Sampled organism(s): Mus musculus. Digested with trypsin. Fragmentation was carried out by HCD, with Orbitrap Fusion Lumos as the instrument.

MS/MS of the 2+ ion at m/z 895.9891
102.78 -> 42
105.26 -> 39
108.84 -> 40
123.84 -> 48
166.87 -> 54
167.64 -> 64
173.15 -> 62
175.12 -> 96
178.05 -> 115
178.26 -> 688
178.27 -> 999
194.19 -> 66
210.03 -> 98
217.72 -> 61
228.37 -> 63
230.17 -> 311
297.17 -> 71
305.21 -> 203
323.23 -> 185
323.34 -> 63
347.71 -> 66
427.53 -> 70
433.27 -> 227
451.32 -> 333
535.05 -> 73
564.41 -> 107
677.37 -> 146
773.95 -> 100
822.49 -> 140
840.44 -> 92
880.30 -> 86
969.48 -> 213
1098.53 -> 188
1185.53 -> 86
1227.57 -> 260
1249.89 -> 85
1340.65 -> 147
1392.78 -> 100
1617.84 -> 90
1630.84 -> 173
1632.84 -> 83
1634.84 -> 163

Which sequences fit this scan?
  EDK(+304.21)YEEEIK(+304.21) 0.99

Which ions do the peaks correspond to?
451.32 -> y1; 1227.57 -> b7; 969.48 -> b5; 305.21 -> cleaved tag; 1098.53 -> b6; 1340.65 -> b8; 677.37 -> b3; 822.49 -> y4; 564.41 -> y2; 773.95 -> y7(2+); 840.44 -> b4